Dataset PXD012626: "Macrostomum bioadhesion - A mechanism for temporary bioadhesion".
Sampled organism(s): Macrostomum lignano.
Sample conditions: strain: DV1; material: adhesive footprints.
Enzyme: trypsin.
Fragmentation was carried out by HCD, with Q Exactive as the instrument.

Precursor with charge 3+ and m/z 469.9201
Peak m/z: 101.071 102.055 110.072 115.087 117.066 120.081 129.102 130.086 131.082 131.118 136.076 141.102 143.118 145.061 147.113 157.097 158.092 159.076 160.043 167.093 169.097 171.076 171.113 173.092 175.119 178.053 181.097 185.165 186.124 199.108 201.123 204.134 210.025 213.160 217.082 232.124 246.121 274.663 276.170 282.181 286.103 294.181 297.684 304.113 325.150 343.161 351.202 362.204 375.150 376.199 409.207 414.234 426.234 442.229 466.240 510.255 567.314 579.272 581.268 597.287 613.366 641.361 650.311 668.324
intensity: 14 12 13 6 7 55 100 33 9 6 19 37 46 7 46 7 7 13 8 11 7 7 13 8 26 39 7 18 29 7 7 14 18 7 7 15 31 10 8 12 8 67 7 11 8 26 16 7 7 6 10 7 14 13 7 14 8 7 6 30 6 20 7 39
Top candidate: [+57.0215]-KLPTSGVASTDFK, very likely, 85%
Calculated mass: 1406.7405 Da | Precursor error: -1.5 ppm | Share of listed intensity explained: 55% | Observed mass: 1406.738 Da
Assignments: 147.113 (y1 +K), 294.181 (y2 +F), 409.207 (y3 +D), 510.255 (y4 +T), 597.287 (y5 +S), 668.324 (y6 +A), 186.124 (b1 +[+57.0215]-K), 641.361 (b6), 129.102 (y1-H2O), 130.086 (y1-NH3), 276.170 (y2-H2O), 579.272 (y5-H2O), 650.311 (y6-H2O), 282.181 (b2-NH3), 141.102 (b2-H2O²⁺), 567.314 (b5-NH3), 362.204 (b7-NH3²⁺), 613.366 (a6), 286.103 (internal STD-H2O), 304.113 (internal STD), 343.161 (internal PTSG), 375.150 (internal ASTD), 442.229 (internal PTSGV), 120.081 (immonium F)